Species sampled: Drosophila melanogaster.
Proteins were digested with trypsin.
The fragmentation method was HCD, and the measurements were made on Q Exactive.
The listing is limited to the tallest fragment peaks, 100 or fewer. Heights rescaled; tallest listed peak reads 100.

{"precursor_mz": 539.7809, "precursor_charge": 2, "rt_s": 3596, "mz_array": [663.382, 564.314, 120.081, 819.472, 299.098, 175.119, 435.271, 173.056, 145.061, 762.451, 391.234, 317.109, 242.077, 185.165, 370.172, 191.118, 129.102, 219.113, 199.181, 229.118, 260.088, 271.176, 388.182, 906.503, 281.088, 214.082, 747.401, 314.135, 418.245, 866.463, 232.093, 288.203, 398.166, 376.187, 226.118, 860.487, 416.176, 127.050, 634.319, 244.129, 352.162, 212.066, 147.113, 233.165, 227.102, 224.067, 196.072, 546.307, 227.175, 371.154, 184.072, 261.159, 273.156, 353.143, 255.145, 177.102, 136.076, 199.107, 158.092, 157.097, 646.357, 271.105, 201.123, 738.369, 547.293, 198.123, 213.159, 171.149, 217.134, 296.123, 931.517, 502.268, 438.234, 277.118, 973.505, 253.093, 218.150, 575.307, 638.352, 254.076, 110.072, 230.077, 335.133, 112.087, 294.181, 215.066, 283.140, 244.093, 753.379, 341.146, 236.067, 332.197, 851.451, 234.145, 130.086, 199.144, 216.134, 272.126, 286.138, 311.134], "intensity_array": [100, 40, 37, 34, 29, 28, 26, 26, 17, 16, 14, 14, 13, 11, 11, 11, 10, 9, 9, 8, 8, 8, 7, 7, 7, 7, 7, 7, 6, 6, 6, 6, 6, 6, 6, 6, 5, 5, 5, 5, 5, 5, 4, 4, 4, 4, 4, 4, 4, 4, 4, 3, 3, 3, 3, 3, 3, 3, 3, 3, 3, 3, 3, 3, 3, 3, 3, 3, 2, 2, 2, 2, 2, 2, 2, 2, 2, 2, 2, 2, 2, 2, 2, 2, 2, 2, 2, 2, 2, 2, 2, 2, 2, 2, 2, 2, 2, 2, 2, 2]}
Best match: DGSGVVEFLR
Estimated probability: 0.99
Error: +1.6 ppm; Share of listed intensity explained: 68%; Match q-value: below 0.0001; Neutral mass: 1077.547 Da; Order not shown by the fragments: D1-G2
Peak annotations: [(663.382, "y5"), (564.314, "y4"), (120.081, "F immonium"), (819.472, "y7"), (299.098, "b4-H2O"), (175.119, "y1"), (435.271, "y3"), (173.056, "b2"), (145.061, "a2"), (762.451, "y6"), (317.109, "b4"), (242.077, "b3-H2O"), (129.102, "GV-CO internal"), (229.118, "VE internal"), (260.088, "b3"), (271.176, "y2-NH3"), (388.182, "a5"), (906.503, "y8"), (418.245, "y3-NH3"), (232.093, "a3"), (288.203, "y2"), (398.166, "b5-H2O"), (376.187, "VEF internal"), (226.118, "SGV-H2O internal"), (416.176, "b5"), (244.129, "SGV internal"), (233.165, "FL-CO internal"), (546.307, "y4-H2O"), (261.159, "FL internal"), (158.092, "y1-NH3"), (157.097, "GV internal"), (646.357, "y5-NH3"), (201.123, "VE-CO internal"), (547.293, "y4-NH3"), (171.149, "VV-CO internal"), (277.118, "EF internal"), (112.087, "R-NH3 immonium"), (332.197, "y5++"), (199.144, "VV internal")]